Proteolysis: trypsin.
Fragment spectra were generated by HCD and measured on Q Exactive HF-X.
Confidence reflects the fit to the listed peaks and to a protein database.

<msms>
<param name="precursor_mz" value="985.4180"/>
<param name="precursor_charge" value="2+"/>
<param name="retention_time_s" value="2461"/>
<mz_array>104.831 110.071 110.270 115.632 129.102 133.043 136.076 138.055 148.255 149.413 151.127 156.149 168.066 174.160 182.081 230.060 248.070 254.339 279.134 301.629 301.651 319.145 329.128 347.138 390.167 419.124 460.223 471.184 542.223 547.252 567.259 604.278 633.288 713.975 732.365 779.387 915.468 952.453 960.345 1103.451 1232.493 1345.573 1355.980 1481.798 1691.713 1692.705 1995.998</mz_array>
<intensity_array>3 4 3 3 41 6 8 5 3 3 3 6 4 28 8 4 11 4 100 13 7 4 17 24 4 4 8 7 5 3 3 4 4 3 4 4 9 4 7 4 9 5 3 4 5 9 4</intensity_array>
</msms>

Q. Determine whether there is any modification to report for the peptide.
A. Yes: carbamidomethylation on C1 and carbamidomethylation on C12.

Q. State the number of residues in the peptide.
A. It has 16 residues.

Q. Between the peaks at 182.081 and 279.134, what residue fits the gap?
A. Observed difference: 97.053. Matching residue: proline (P). Residue mass: 97.053.

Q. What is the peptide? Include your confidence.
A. C[Carbamidomethyl]SVLSGKPWEEC[Carbamidomethyl]EEPY
Probability correct: 99%
Alternative assignments: nothing close

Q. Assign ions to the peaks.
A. 279.134 y2, 347.138 b3, 329.128 b3-H2O, 248.070 b2, 1692.705 b14 13C, 136.076 imm(Y), 182.081 y1, 460.223 b4, 133.043 a1, 542.223 int(PWEE), 1691.713 b14, 230.060 b2-H2O, 604.278 b6, 419.124 int(EEC[Carbamidomethyl]), 390.167 y3-H2O, 732.365 b7, 319.145 a3, 547.252 b5

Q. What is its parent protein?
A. Cystatin domain-containing protein (XELAEV_18029648mg, A0A974HHY9), residues 100 to 115 (not unique: other genes encoding it, 3).